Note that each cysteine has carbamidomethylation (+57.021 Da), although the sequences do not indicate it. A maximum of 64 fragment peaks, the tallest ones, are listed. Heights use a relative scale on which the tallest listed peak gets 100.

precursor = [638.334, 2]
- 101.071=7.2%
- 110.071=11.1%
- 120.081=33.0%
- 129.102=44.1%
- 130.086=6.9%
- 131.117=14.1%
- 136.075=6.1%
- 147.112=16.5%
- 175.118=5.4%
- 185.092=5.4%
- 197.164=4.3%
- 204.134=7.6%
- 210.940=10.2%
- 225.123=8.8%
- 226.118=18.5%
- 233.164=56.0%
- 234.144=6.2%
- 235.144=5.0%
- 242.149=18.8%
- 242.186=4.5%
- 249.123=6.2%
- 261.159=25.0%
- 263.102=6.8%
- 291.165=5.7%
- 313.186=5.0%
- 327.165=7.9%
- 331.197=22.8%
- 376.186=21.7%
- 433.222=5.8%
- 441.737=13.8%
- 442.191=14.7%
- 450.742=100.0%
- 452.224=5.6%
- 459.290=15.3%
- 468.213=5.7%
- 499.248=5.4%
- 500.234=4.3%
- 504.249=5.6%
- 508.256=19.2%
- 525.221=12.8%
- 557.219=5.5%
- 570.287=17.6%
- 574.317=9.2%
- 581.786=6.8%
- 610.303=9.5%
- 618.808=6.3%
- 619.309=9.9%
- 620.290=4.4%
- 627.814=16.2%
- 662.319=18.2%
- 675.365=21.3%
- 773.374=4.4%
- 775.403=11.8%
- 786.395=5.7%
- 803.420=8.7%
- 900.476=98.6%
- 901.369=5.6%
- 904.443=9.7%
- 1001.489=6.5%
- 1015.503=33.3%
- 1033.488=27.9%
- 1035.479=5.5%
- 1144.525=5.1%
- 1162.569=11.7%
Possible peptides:
#1 IFDPQTDKPSK - 99%
Mods: none; Explained intensity: 69%; Measured neutral mass: 1274.653 Da
Fragment assignments: 101.071 [imm(Q)], 120.081 [imm(F)], 129.102 [y1-H2O], 130.086 [y1-NH3], 147.112 [y1], 185.092 [int(PS)], 226.118 [int(PQ)], 233.164 [a2], 234.144 [y2], 261.159 [b2], 263.102 [int(FD)], 313.186 [y3-H2O], 327.165 [int(PQT)], 331.197 [y3], 376.186 [b3], 441.737 [y8-H2O²⁺], 442.191 [int(DPQT)], 450.742 [y8²⁺], 459.290 [y4], 499.248 [y9-H2O²⁺], 508.256 [y9²⁺], 570.287 [int(PQTDK)], 574.317 [y5], 581.786 [y10²⁺], 675.365 [y6], 786.395 [y7-NH3], 803.420 [y7], 900.476 [y8], 1015.503 [y9], 1162.569 [y10]

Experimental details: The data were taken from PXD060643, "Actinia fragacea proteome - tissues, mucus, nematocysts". The sample is from Actinia fragacea. Sample details: material: nematocysts; extract: SDT buffer protein extract, trypsin digest. The proteins were cleaved with trypsin. Acquired on Q Exactive HF.